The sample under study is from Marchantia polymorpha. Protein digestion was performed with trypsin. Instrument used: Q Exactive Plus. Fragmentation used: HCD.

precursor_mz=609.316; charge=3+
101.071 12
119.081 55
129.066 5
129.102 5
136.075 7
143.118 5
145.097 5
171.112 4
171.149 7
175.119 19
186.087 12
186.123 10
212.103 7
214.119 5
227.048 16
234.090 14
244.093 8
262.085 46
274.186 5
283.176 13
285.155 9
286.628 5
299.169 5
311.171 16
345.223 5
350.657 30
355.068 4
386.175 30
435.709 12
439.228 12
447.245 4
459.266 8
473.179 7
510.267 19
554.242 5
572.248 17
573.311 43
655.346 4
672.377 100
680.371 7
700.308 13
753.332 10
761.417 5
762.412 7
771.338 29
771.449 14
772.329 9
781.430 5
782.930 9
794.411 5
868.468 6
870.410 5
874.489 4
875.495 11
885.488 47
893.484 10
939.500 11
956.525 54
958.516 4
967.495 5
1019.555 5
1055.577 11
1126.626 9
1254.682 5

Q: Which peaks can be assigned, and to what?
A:
m/z 175.119: y1
m/z 274.186: y2
m/z 345.223: y3
m/z 459.266: y4
m/z 573.311: y5
m/z 672.377: y6
m/z 771.449: y7
m/z 885.488: y8
m/z 956.525: y9
m/z 1126.626: y11
m/z 1254.682: y12
m/z 782.930: y16^2
m/z 262.085: b2
m/z 473.179: b5
m/z 572.248: b6
m/z 700.308: b7
m/z 771.338: b8
m/z 870.410: b9
m/z 655.346: y6-17
m/z 868.468: y8-17
m/z 939.500: y9-17
m/z 554.242: b6-18
m/z 753.332: b8-18
m/z 234.090: a2
m/z 143.118: internal-AV-28
m/z 171.112: internal-AV
m/z 186.087: internal-AN
m/z 186.123: internal-NV-28
m/z 212.103: internal-PGG
m/z 214.119: internal-NV
m/z 285.155: internal-GVQ
m/z 299.169: internal-VQA
m/z 311.171: internal-PGGV
m/z 439.228: internal-PGGVQ
m/z 510.267: internal-PGGVQA
m/z 101.071: imm Q

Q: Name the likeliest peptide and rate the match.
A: TC[+57.0215]PGGVQAVANVVNNAVR [very high, 99%]

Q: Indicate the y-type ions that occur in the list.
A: y1, y2, y3, y4, y5, y6, y7, y8, y9, y11, y12 and y16.